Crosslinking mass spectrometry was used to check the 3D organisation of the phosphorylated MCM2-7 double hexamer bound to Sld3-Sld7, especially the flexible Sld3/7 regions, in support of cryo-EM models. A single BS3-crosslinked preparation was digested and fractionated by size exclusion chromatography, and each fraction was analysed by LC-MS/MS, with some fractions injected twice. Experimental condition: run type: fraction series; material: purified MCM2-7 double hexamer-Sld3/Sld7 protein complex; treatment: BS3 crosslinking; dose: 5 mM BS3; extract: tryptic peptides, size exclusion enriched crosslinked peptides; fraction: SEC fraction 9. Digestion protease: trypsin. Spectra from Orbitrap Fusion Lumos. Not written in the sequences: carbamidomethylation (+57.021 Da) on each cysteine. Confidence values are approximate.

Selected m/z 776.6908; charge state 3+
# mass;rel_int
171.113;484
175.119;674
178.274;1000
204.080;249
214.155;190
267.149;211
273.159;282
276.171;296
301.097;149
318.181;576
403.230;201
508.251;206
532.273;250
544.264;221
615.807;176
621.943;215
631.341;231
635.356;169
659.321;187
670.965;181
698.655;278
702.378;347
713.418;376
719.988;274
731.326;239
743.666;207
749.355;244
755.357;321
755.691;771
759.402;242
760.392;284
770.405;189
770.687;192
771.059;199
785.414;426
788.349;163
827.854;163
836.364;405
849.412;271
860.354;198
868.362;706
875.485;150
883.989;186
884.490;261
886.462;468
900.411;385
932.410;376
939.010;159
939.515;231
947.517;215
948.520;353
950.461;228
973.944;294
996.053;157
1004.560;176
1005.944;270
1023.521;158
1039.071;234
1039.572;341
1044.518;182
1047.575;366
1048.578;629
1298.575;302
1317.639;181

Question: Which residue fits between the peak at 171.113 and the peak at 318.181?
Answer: The step is 147.068; phenylalanine (F) has residue mass 147.068 and matches it.

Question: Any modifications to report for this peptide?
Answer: Yes: oxidation on M13.

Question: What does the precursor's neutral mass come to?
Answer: The value is 2327.051 Da, the product of (m/z − 1.00728) and 3.

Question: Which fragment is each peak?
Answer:
ion	m/z
y1 +R	175.12
y3 +ID	403.23
y4 +E	532.27
y5 +V	631.34
y6 +A	702.38
y7 +M(ox)	849.41
y8 +T	950.46
y9^2 +H	544.26
y12^2 +VCD	731.33
y13^2 +N	788.35
y14^2 +C	868.36
y15^2 +K	932.41
y16^2 +F	1005.94
y16^3	670.97
y17^3 +F	719.99
y18^3 +A	743.67
b2 +VA	171.11
b3 +F	318.18
y7-CH4SO	785.41
y8-CH4SO	886.46
y9-CH4SO	1023.52
y11-CH4SO	1298.58
y14-CH4SO^2	836.36
y15-CH4SO^2	900.41
y16-CH4SO^2	973.94
p-CH4SO^3	755.36
p-H2O^3	770.69
p-CH4SO^3 isotope	755.69

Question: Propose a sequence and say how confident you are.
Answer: VAFFKCNVCDHTM(ox)AVEIDR
ID confidence: 99%
Competing matches: none found